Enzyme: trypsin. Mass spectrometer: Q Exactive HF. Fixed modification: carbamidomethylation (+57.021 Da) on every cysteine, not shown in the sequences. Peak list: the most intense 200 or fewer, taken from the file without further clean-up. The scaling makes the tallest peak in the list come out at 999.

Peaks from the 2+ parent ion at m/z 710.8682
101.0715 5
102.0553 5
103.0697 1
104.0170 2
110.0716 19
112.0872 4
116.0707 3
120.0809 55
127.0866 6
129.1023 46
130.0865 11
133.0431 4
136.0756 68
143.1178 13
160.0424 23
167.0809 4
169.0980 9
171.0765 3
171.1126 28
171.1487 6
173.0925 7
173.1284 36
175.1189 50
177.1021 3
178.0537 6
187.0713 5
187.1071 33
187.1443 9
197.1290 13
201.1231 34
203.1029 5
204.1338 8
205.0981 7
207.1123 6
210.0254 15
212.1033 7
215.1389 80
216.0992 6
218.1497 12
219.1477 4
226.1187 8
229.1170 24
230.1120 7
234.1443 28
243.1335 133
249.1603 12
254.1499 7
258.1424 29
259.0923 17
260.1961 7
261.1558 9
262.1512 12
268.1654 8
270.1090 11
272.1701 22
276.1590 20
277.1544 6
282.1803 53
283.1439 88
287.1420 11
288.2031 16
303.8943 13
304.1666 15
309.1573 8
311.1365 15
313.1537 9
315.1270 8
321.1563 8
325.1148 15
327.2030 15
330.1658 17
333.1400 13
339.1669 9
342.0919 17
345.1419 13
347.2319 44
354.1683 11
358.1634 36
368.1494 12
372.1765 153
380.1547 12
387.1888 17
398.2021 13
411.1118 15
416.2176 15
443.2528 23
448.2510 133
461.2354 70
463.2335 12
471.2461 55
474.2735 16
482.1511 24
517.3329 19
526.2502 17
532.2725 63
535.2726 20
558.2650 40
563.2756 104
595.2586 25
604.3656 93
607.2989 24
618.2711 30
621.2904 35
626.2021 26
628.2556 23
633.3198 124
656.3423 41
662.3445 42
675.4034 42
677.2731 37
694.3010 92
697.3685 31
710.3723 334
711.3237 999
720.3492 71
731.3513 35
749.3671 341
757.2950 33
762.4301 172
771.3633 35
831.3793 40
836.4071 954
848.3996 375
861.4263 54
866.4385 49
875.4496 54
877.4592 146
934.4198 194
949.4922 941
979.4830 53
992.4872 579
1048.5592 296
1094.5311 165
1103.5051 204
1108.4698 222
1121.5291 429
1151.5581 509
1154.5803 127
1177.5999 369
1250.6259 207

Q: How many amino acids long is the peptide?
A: The peptide is 13 residues long.

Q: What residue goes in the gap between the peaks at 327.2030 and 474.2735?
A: A residue mass of 147.0684, that of phenylalanine (F), matches the observed gap of 147.0705.

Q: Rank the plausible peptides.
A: AVVGFVQNAQMTR
Estimated confidence: high, 99%
Other possibilities: none found

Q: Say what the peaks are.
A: Q immonium = 101.0715, R-NH3 immonium = 112.0872, F immonium = 120.0809, a2 = 143.1178, b2 = 171.1126, y1 = 175.1189, b4 = 327.2030, b5 = 474.2735, y4 = 535.2726, y6 = 720.3492, y7-NH3 = 831.3793, y7 = 848.3996, y9 = 1094.5311, y10 = 1151.5581, y11 = 1250.6259

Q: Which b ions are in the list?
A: b2, b4 and b5.

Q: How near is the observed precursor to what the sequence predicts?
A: Referenced to the computed m/z of 710.8719, the error is -5.2 ppm.